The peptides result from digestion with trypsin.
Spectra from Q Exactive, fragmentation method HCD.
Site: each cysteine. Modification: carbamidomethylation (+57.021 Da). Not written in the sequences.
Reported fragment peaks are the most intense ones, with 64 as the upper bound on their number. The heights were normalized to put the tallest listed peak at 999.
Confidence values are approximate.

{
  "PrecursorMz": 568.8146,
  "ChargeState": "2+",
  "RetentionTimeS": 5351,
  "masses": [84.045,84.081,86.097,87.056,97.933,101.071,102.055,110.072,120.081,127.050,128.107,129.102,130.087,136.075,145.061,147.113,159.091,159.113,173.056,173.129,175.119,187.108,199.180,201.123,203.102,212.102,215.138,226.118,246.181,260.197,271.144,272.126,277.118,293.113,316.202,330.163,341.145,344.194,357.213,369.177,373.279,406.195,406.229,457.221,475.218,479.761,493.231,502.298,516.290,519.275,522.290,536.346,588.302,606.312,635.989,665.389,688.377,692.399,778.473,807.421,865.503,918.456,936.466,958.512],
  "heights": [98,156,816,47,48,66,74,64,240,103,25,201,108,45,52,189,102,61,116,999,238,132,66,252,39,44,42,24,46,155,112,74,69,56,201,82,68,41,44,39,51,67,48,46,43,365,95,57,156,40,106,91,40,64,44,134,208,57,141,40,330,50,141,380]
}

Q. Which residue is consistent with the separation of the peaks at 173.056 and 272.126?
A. The peaks are 99.070 apart, matching valine (V) with residue mass 99.068.

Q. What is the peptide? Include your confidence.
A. {"GDVSIEYIIK": 0.99}

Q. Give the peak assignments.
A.
86.10: immonium L/I
865.50: y7
129.10: y1-H2O
147.11: y1
84.08: immonium K-NH3
260.20: y2
778.47: y6
665.39: y5
173.06: b2
130.09: y1-NH3
84.05: immonium E-H2O
493.23: internal SIEY
536.35: y4
272.13: b3
102.06: immonium E
341.15: b4-H2O
406.20: internal IEY
145.06: a2
373.28: y3
136.08: immonium Y

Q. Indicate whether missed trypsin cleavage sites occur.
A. Missed sites: 0.

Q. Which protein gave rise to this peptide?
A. Uncharacterized protein (NEMVEDRAFT_v1g248763, A7T5Y5), residues 5 to 14; it is shared, with other genes numbering 1.

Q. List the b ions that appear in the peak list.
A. b2 and b3.

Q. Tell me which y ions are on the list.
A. y1, y2, y3, y4, y5, y6 and y7.